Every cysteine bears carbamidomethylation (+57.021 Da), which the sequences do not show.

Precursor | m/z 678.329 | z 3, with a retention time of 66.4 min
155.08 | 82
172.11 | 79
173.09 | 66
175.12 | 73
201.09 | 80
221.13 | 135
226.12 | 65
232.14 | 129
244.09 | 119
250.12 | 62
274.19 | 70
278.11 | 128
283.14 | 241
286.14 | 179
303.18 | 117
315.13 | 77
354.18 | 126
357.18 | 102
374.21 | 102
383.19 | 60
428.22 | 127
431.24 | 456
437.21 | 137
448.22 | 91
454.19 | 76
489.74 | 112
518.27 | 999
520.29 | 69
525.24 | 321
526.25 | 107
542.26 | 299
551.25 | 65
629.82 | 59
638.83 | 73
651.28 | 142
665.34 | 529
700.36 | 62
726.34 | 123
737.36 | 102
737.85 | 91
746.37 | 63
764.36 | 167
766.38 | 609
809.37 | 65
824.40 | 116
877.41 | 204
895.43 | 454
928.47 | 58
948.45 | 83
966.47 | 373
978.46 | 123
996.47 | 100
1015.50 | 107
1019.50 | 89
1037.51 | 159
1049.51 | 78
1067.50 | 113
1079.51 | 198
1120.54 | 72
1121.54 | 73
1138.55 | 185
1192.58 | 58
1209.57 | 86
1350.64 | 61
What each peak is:
155.08,internal PG
173.09,internal AT
175.12,y1
201.09,internal AE
232.14,y2
244.09,internal GDA
283.14,internal ANP
286.14,b3
303.18,y3
315.13,internal GDAA
354.18,internal AANP
357.18,b4
374.21,y4
428.22,b5
431.24,y5
448.22,y9^2
518.27,y6
525.24,b6-NH3
542.26,b6
665.34,y7
737.36,y16-H2O^2
737.85,y16-NH3^2
746.37,y16^2
766.38,y8
824.40,b9
877.41,b10-H2O
895.43,b10
948.45,y10-H2O
966.47,y10
978.46,b11-H2O
996.47,b11
1019.50,y11-H2O
1037.51,y11
1049.51,b12-H2O
1067.50,b12
1120.54,b13-H2O
1121.54,b13-NH3
1138.55,b13
1192.58,y13-NH3
1209.57,y13
1350.64,b15-H2O
Putative peptide: LGDAANPGQATAAETFSGAAGR, 99%
Backbone bonds with an ion: 17 of 21; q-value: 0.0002; Observed mass: 2031.965 Da; Order taken from the database: L1-D3, P7-Q9

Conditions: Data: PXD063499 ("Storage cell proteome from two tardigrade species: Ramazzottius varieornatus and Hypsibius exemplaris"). Organisms in this study: Ramazzottius varieornatus and Hypsibius exemplaris. Sample conditions: material: storage cells; treatment: starved 48 h. The digestion used trypsin. Instrument used: Orbitrap Exploris 480. Fragmentation used: HCD.